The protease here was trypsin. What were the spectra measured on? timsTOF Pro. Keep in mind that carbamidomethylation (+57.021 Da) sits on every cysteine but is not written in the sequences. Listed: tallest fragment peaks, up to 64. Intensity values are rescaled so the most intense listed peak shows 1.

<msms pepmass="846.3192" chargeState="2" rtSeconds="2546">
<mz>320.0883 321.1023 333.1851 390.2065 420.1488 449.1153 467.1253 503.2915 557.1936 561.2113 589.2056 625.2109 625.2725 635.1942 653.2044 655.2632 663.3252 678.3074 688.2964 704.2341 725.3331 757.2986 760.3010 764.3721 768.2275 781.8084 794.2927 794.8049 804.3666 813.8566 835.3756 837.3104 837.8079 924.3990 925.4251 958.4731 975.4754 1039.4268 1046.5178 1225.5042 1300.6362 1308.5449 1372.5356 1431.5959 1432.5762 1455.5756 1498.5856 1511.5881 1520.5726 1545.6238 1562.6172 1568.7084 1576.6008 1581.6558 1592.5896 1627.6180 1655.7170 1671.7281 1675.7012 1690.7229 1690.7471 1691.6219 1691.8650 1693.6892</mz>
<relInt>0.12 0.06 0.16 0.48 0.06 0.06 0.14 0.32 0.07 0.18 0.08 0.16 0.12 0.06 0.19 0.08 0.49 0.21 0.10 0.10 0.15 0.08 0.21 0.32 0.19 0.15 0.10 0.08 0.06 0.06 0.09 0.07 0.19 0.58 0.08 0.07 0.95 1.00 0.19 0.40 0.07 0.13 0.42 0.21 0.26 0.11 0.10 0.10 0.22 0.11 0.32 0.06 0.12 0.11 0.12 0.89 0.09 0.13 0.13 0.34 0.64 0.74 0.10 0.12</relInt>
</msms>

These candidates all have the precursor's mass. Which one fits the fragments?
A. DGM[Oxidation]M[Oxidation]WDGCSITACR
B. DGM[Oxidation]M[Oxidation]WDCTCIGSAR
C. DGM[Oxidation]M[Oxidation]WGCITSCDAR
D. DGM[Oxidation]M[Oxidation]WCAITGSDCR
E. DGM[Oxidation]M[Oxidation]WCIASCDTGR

Choose B, DGM[Oxidation]M[Oxidation]WDCTCIGSAR.

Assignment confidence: almost certain
Fragment ions: 1039.43: y9, 1691.62: precursor, 924.40: y8, 663.33: y6, 390.21: y4, 1372.54: y11, 1225.50: y10, 503.29: y5, 764.37: y7, 760.30: y12^2, 768.23: b6, 653.20: b5, 837.81: precursor-NH3^2, 333.19: y3, 625.21: a5, 467.13: b4, 1308.54: y11-CH4SO, 1576.60: y13, 320.09: b3, 1455.58: y12-CH4SO, 704.23: b6-CH4SO, 589.21: b5-CH4SO, 837.31: precursor-H2O^2, 635.19: b5-H2O, 449.12: b4-H2O